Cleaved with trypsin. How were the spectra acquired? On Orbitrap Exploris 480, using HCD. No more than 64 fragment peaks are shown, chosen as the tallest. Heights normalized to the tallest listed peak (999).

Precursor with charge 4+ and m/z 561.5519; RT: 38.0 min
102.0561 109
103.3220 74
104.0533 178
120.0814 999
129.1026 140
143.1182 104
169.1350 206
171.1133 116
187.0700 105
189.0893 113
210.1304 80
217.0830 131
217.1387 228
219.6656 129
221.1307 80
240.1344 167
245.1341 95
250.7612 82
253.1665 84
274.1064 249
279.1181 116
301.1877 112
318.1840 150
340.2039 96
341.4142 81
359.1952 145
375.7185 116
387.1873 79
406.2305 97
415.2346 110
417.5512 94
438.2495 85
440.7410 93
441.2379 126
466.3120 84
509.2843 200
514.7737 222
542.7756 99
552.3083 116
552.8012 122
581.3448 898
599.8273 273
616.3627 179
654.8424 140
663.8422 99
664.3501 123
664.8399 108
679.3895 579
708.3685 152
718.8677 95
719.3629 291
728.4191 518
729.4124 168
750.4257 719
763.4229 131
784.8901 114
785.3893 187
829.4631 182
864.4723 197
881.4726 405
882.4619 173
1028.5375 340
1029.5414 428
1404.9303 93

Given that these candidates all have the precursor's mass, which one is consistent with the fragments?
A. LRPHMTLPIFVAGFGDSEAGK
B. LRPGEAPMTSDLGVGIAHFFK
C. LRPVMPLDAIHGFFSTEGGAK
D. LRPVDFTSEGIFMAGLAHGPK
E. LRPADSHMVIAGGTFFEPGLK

D

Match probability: 0.99
Ion assignments:
ion	m/z
imm(F)	120.0814
b5	581.3448
y8	750.4257
y7	679.3895
b6	728.4191
y10 isotope	1029.5414
y9	881.4726
y10	1028.5375
y12++	599.8273
internal SEG	274.1064
y10++	514.7737
y5	509.2843
b7	829.4631
imm(M)	104.0533
internal GIF	318.1840
y1-H2O	129.1026
internal SE	217.0830
y9++	441.2379
y13++	664.3501
internal GI	171.1133
internal FM	279.1181
y8++	375.7185
internal TS	189.0893
y3	301.1877
b7++	415.2346
imm(E)	102.0561
internal GI-CO	143.1182
b10-H2O++	542.7756
b7-H2O++	406.2305
y7++	340.2039
y4	438.2495
b4	466.3120
b2-NH3	253.1665
internal SEGI	387.1873